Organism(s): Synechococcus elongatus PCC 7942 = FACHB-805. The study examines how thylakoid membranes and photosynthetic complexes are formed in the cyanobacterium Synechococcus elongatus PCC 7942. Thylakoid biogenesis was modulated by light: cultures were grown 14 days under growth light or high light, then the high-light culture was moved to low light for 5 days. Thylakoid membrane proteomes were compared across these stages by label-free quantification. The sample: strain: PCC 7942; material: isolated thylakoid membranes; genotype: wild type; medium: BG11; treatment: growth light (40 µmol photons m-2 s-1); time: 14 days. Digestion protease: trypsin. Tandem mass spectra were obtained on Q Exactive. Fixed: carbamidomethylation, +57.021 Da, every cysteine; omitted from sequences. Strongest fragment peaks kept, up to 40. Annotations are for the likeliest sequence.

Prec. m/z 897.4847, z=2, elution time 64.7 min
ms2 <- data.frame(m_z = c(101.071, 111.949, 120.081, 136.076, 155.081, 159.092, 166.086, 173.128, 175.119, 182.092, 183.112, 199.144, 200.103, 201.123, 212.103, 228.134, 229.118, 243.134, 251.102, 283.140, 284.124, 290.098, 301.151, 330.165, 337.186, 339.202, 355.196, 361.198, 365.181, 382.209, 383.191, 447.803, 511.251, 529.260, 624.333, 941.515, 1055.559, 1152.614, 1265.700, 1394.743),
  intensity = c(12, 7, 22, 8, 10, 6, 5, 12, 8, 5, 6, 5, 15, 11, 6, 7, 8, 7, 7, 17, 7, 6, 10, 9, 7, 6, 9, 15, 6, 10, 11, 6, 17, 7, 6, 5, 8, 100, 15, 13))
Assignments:
- 101.071: a1+
- 155.081: internal PG
- 159.092: imm. W
- 173.128: internal TV-CO
- 175.119: y1+
- 182.092: b2-H2O+
- 183.112: internal TV-H2O
- 200.103: b2+
- 201.123: internal TV
- 212.103: internal PGG
- 229.118: internal VE
- 243.134: internal EL
- 283.140: b3-H2O+
- 284.124: b3-NH3+
- 301.151: b3+
- 330.165: internal TVE
- 339.202: internal PLQ
- 361.198: y2+
- 382.209: b4-H2O+
- 383.191: b4-NH3+
- 511.251: b5-H2O+
- 529.260: b5+
- 624.333: b6-H2O+
- 941.515: y7+
- 1055.559: y9+
- 1152.614: y10+
- 1265.700: y11+
- 1394.743: y12+
Rank 1: QATVELPGGPLQIEWR (firm, 99%)
Modifications: none | Calculated monoisotopic mass: 1792.9472 Da | Precursor error: +4.3 ppm | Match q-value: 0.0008 | Taxon: Synechococcus elongatus | Precursor neutral mass: 1792.955 Da